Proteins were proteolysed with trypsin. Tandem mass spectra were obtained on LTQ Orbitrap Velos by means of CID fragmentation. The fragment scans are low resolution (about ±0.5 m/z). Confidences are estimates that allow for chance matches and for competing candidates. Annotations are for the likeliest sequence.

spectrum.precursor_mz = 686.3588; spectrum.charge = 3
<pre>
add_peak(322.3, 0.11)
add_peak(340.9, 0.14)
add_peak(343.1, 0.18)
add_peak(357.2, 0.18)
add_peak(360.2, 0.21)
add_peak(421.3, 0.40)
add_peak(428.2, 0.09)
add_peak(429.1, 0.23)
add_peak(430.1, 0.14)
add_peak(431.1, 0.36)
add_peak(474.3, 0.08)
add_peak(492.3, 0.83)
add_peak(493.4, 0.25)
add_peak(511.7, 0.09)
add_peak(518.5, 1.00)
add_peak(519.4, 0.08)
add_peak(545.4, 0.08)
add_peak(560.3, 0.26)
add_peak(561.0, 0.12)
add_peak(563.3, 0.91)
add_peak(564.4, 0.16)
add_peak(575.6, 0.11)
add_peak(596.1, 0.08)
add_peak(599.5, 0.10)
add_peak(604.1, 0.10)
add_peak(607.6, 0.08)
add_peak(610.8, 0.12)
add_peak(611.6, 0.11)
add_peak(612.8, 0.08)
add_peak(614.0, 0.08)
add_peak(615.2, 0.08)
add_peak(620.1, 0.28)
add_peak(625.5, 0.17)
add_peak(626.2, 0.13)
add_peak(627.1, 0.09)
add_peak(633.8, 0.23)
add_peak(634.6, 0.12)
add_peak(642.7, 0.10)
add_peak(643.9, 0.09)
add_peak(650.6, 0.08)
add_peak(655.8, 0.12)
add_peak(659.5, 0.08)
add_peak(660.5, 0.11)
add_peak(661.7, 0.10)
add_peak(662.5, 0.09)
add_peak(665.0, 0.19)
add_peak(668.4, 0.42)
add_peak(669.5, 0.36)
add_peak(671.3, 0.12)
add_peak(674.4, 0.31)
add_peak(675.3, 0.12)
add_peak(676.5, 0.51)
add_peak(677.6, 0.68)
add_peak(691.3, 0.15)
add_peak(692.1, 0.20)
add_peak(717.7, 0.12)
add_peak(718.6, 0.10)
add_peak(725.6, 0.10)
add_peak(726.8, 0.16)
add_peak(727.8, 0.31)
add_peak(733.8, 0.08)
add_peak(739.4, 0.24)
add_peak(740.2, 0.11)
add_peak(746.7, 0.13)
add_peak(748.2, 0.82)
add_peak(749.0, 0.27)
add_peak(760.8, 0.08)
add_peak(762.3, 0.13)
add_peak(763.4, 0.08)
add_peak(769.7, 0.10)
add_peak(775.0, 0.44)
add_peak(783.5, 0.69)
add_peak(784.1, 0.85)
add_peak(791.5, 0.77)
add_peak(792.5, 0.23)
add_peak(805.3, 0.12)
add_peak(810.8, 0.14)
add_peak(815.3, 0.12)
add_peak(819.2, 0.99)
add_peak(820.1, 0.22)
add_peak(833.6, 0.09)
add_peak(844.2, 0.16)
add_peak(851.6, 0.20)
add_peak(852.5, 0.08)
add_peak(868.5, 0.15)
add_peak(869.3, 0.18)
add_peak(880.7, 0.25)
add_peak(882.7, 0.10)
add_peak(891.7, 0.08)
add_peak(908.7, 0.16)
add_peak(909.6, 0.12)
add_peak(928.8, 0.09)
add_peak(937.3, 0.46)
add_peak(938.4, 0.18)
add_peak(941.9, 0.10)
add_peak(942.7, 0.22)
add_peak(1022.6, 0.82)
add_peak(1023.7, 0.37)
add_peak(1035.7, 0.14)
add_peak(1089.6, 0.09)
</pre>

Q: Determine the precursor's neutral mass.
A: First m/z − 1.00728, then × 3: 2056.055 Da.

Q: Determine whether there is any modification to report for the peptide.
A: Yes, the peptide carries oxidation on M18.

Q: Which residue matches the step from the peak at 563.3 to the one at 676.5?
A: The match is leucine or isoleucine (L/I): gap 113.2, residue mass 113.1.

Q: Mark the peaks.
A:
y2	322.3
y3	421.3
y4-18	474.3
y4	492.3
y4 isotope	493.4
y9^2+	518.5
y5-18	545.4
b11^2+	560.3
y5	563.3
y5 isotope	564.4
y10^2+	575.6
y11^2+	604.1
y12^2+	660.5
y6	676.5
b14^2+	748.2
b15^2+	783.5
y7	791.5
y7 isotope	792.5
b16^2+	819.2
b8-18	833.6
b8	851.6
b8 isotope	852.5
b17^2+	868.5
y16^2+	880.7
y17^2+	937.3
b10	1022.6
b10 isotope	1023.7

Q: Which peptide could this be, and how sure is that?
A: AIIMAHTLGNPFDLAAVM(+15.99)R
Estimated probability: 99%
Alternatives: none

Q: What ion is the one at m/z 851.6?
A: For m/z 851.6, the assignment is b8: the first 8 residues (AIIMAHTL), charge 1+.

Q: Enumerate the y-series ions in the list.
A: y2, y3, y4, y5, y6, y7, y9, y10, y11, y12, y16 and y17.